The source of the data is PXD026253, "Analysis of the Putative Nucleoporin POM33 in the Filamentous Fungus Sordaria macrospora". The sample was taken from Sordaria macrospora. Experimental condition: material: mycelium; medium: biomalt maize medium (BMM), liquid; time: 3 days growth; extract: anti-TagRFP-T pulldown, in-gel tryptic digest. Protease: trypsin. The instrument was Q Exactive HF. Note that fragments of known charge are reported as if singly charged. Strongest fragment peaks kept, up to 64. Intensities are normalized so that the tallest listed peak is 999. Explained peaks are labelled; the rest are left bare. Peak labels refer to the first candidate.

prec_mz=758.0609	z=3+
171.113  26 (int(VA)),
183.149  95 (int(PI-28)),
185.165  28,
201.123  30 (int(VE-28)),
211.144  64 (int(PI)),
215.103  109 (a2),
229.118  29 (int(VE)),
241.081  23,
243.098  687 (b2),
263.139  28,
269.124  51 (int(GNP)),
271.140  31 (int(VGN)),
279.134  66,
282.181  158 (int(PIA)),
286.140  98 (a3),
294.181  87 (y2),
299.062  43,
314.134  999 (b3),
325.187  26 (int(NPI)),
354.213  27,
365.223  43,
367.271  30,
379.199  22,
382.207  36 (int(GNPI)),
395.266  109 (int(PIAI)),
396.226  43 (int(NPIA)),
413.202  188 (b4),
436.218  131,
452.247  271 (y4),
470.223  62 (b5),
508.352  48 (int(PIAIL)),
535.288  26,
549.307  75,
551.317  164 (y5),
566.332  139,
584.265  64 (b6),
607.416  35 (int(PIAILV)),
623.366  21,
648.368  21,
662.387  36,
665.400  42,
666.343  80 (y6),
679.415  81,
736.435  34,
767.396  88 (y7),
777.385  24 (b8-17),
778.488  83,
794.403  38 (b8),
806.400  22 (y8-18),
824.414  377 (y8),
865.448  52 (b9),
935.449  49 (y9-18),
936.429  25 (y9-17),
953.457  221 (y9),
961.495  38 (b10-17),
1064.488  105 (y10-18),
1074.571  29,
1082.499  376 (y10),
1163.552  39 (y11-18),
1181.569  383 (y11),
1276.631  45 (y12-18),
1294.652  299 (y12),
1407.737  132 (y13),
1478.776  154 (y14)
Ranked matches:
#1 (fo)-DVAVGNPIAILVEEGTDVSAFK, 0.85
#2 something unlisted, 0.15
Modifications: formylation on the N-terminus
Calculated monoisotopic mass: 2271.1634 Da
Error: -1.1 ppm
Matched intensity: 85%
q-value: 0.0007
Neutral mass: 2271.161 Da